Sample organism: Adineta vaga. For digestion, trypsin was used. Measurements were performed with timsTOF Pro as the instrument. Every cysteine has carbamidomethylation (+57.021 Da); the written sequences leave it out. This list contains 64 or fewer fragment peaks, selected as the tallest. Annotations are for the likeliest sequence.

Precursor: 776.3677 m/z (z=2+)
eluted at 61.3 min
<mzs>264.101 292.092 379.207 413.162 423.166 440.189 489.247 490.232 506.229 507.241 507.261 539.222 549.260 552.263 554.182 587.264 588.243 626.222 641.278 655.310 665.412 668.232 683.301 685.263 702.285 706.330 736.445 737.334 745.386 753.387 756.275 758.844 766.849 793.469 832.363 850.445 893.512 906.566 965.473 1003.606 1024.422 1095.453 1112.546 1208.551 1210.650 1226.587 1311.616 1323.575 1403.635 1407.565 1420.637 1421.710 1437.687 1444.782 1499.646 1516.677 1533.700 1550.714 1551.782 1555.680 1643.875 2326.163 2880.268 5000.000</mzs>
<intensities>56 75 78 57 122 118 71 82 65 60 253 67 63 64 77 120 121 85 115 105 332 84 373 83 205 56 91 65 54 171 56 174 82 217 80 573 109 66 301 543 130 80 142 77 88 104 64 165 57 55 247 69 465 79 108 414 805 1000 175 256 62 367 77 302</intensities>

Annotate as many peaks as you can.
y3 (379.207) | b4-NH3 (423.166) | b4 (440.189) | y4-H2O (489.247) | y4-NH3 (490.232) | y4 (507.261) | b5 (587.264) | internal PNNFD (588.243) | b6-NH3 (685.263) | b6 (702.285) | y6 (753.387) | y7 (850.445) | y8 (965.473) | y9 (1112.546) | y10 (1226.587) | y12 (1437.687)

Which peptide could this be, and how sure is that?
NPNNFDPFVQMTK
Reliability: 0.99
Runners-up: none

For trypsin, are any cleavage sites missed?
None.

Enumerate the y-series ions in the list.
y3, y4, y6, y7, y8, y9, y10 and y12.

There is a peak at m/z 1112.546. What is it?
That peak, m/z 1112.546, is y9: the last 9 residues (FDPFVQMTK), charge 1+.